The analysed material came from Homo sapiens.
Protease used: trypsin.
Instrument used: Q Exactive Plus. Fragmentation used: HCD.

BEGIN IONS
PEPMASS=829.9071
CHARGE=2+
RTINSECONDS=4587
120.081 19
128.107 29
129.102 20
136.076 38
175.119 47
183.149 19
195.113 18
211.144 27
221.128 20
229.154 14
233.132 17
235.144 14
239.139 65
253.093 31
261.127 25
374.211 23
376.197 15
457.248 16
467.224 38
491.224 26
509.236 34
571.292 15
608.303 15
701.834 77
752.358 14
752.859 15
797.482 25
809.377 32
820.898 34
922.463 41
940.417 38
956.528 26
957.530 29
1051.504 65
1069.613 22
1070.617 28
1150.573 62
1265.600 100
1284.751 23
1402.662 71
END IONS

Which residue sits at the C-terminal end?
Arginine, R.

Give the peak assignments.
1265.600 [y(10)] | 701.834 [y(11)++] | 1402.662 [y(11)] | 1051.504 [y(8)] | 239.139 [b(2)-H2O] | 1150.573 [y(9)] | 175.119 [y(1)] | 922.463 [y(7)] | 467.224 [y(3)] | 136.076 [Y immonium] | 820.898 [p-H2O++] | 509.236 [b(4)] | 809.377 [y(6)] | 253.093 [internal-HD] | 128.107 [a(1)] | 491.224 [b(4)-H2O] | 376.197 [b(3)-H2O] | 752.859 [y(12)++ 13C] | 608.303 [b(5)] | 752.358 [y(12)++] | 229.154 [a(2)]

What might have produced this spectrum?
[+42.0106]-LTHDVELNLDYER
Conf.: 85%
Competing matches: none

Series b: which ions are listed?
b4 and b5.

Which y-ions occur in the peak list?
y1, y3, y6, y7, y8, y9, y10, y11 and y12.

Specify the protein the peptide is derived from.
Transferrin receptor protein 1 (TFRC, P02786), residues 601 to 613.

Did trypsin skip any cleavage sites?
Zero missed sites.